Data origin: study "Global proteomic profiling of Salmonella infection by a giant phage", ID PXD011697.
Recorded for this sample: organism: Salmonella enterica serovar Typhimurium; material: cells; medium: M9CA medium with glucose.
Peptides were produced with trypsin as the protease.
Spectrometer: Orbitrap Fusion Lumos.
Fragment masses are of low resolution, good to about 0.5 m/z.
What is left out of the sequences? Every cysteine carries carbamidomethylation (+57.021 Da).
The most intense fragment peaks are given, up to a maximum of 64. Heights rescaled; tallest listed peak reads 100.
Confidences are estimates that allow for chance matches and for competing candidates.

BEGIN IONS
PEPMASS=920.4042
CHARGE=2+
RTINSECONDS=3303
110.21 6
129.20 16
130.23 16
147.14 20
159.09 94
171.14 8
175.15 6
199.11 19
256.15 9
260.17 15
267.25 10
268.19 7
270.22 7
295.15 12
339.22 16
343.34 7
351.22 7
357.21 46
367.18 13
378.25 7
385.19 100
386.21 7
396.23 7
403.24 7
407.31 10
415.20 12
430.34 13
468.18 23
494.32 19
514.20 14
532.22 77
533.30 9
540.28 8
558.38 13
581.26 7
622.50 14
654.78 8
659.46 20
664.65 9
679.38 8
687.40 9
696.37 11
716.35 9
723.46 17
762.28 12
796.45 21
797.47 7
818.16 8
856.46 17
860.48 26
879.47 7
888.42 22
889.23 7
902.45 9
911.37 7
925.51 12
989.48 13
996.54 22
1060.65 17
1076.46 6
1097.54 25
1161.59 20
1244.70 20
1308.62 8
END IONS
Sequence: [Acetyl]-DGWMFTAEHTQSM[Oxidation]LK
Est. probability: 70%
Assigned peaks:
ion	m/z
y1	147.14
y2	260.17
y3	407.31
y4	494.32
y5	622.50
y6	723.46
y7	860.48
y8	989.48
y9	1060.65
y10	1161.59
y10^2	581.26
y11	1308.62
y11^2	654.78
b4	532.22
b5	679.38
y1-H2O	129.20
b4-H2O	514.20
b6-H2O	762.28
p-H2O^2	911.37
immonium H	110.21
immonium W	159.09
b4 iso1	533.30